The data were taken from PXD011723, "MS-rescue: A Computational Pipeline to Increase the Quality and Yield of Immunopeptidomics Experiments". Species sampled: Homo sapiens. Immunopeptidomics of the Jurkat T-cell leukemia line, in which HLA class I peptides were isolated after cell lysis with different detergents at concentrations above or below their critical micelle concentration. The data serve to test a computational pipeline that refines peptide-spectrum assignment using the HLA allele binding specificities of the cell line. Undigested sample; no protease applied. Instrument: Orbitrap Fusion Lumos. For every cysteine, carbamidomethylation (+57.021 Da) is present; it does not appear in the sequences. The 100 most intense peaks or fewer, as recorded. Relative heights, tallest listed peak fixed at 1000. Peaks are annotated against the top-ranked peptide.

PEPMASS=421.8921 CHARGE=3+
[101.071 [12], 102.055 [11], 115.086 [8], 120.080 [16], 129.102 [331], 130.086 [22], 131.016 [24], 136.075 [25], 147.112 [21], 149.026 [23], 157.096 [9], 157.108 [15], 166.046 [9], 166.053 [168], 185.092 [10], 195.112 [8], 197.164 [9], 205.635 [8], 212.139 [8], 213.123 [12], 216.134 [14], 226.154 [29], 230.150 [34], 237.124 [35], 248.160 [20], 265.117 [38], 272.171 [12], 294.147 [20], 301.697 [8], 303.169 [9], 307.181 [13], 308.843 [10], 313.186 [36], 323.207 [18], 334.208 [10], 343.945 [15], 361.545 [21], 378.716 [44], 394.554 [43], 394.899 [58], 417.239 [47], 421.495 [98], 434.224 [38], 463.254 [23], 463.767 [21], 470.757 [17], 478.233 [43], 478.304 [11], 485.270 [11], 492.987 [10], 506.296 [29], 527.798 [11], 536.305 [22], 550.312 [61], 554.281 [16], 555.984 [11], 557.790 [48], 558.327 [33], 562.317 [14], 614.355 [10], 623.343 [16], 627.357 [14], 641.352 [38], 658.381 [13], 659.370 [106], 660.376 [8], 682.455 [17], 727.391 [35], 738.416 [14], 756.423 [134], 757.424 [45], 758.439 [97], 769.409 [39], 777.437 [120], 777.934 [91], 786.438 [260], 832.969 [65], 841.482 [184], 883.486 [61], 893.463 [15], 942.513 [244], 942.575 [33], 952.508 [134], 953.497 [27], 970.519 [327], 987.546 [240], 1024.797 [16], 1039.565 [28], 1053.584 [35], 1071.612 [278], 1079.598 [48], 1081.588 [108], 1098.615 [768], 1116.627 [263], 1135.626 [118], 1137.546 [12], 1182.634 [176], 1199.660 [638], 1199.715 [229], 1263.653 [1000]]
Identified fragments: parent at 1263.653, b9 at 1098.615, b8 at 970.519, b6 at 786.438, y1 at 166.053, b8-H2O at 952.508, b9-NH3 at 1081.588, a6 at 758.439, b7 at 883.486, y4 at 478.233, b6-NH3 at 769.409, b5-NH3 at 641.352, int PSK at 313.186, int PRFTQP at 727.391, b8-NH3 at 953.497, y2 at 294.147, imm F at 120.080, y9++ at 554.281, b5 at 658.381, imm Q at 101.071, y1-CH4SO at 102.055, b3++ at 205.635
Candidates, best first: {"RPRFTQPSKM[Oxidation]": "very strong, 99%"}
Molecular formula: C54H90N18O15S
Error: -0.7 ppm
Intensity explained: 41%
Backbone bonds with an ion: 7 of 9
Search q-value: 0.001
Species: Homo sapiens
Precursor neutral mass: 1262.654 Da
Order not shown by the fragments: P2-R3, F4-T5
Probable second peptide in the scan: KTYIPPKGETK, charge 3, m/z 421.24; its peaks: y1 at 147.112, b2 at 230.150, y2 at 248.160, y4 at 434.224, b4 at 506.296, y5 at 562.317, y6 at 659.370, y7 at 756.423